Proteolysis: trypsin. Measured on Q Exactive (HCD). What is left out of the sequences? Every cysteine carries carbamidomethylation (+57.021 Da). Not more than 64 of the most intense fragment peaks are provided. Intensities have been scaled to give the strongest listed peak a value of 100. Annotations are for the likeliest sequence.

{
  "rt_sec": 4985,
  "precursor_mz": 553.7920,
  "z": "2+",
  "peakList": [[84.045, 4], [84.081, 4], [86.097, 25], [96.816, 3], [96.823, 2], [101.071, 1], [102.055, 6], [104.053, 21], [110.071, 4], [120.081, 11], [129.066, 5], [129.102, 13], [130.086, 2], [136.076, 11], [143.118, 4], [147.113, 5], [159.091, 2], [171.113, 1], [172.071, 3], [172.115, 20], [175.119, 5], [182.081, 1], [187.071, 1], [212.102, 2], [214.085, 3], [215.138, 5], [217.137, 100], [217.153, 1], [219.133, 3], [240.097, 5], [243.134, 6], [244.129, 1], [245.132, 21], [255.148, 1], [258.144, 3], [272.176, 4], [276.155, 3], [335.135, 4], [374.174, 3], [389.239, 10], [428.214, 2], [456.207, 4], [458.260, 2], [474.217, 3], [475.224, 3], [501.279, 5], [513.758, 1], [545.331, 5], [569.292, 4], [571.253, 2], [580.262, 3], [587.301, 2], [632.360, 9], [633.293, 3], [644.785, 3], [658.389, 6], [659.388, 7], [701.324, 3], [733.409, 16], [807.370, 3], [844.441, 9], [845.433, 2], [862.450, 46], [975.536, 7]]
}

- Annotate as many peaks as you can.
    147.113 y1
  276.155 y2
  389.239 y3
  545.331 y5
  632.360 y6
  733.409 y7
  862.450 y8
  975.536 y9
  245.132 b2
  374.174 b3
  475.224 b4
  129.102 y1-H2O
  130.086 y1-NH3
  258.144 y2-H2O
  844.441 y8-H2O
  217.137 a2
  215.138 int. IE-CO
  243.134 int. IE
  244.129 int. SGV
  84.045 Imm-E-H2O
  84.081 Imm-K-NH3
  86.097 Imm-L/I
  102.055 Imm-E
  104.053 Imm-M

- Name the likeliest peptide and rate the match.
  {"MIETSGVIEK": 0.99}

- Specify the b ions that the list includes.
  b2, b3 and b4.